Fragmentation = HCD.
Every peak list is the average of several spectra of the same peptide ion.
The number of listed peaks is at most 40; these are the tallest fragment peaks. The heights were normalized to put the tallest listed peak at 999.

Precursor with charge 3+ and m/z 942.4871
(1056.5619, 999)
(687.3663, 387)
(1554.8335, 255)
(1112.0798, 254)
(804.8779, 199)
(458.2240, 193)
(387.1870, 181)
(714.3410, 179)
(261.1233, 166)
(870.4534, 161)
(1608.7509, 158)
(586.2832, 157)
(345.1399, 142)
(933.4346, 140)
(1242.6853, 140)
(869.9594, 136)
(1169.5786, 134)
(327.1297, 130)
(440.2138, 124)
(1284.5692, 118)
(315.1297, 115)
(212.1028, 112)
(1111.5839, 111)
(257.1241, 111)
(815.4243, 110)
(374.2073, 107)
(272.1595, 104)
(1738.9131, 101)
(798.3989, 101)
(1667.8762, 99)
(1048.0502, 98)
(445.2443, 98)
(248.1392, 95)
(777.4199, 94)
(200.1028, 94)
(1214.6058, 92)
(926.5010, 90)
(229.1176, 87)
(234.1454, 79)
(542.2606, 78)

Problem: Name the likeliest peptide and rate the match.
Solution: SAIDAQQPYIANPDVWLKQPENISK [confident, 98%]

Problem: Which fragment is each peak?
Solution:
1056.5619,y18++
687.3663,y6
1112.0798,y19-NH3++
458.2240,b5
387.1870,b4
714.3410,b7
261.1233,internal PY
870.4534,y15++ iso1
586.2832,b6
1242.6853,y10
869.9594,y15++
327.1297,internal NPD
440.2138,b5-H2O
315.1297,internal DAQ
212.1028,internal NP
1111.5839,y19-H2O++
257.1241,internal QQ
815.4243,y7
374.2073,internal PYI
272.1595,b3
1738.9131,y15
798.3989,y7-NH3
1667.8762,y14
1048.0502,y18-NH3++
445.2443,internal PYIA
777.4199,y13++
200.1028,internal AQ
926.5010,y16++
229.1176,internal ID
234.1454,y2